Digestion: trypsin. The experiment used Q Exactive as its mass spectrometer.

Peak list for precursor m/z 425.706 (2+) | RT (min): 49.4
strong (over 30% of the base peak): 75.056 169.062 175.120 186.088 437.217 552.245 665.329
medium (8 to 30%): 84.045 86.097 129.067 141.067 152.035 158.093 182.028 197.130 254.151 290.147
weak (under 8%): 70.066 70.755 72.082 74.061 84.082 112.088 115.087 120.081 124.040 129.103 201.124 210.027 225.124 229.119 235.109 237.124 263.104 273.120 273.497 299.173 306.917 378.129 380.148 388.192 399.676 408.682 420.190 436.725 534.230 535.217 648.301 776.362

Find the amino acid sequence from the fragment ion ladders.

Precursor at m/z 425.706 and 2+, hence neutral mass 849.397 Da.

From the C-terminus, the y series, with water plus one proton (19.018) as its origin:
y1 175.120: +156.102 = R
y2 290.147: +115.027 = D
y3 437.217: +147.070 = F
y4 552.245: +115.028 = D
y5 665.329: +113.084 = L/I
Intact peptide (MH+) less the final y ion: 185.08 = a gap (could be A + N, or G + Q, in either order)

The b series is read from the N-terminus and starts from a proton (1.007):
b2 186.088: +185.081 = a gap (could be A + N, or G + Q, in either order)
b3 299.173: +113.085 = L/I

So far the sequence reads [185.081 Da]LDFDR, with masses in place of the unread parts. L = Leu or Ile.

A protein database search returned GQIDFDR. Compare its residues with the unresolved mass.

185.081: GQ, 185.080 by calculation
Its calculated mass is 849.398 Da, and the precursor gives 849.397.

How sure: 0.99
Assignments: b2 (186.09), y4 (552.25), y5 (665.33), b2-NH3 (169.06), y3 (437.22), y1 (175.12), Imm-L/I (86.10), a2 (158.09), y2 (290.15), Imm-Q-NH3 (84.05), y6-H2O++ (388.19), Imm-F (120.08), y2-NH3 (273.12), y6-NH3 (776.36), y4-NH3 (535.22), int(ID) (229.12), Imm-R-NH3 (112.09), int(DF-CO) (235.11), int(DF) (263.10), y3-NH3 (420.19), b3 (299.17), y4-H2O (534.23), y5-NH3 (648.30), int(ID-CO) (201.12), int(DFD) (378.13)